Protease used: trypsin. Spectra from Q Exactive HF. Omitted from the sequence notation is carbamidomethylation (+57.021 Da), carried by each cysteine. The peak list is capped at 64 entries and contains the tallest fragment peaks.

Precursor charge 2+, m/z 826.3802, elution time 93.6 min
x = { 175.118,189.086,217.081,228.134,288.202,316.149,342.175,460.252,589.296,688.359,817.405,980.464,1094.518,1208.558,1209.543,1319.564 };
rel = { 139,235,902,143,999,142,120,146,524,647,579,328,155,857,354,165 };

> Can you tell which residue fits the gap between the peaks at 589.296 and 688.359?
Here the gap is 99.063, a match for valine (V) with its residue mass of 99.068.

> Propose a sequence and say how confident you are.
SEVQNNYEVEGDLR - confident

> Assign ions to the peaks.
175.118  y1
189.086  a2
217.081  b2
228.134  internal VQ
288.202  y2
316.149  b3
342.175  internal VQN
460.252  y4
589.296  y5
688.359  y6
817.405  y7
980.464  y8
1094.518  y9
1208.558  y10

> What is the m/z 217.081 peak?
The signal at m/z 217.081 is annotated b2: the first 2 residues (SE), charge 1+.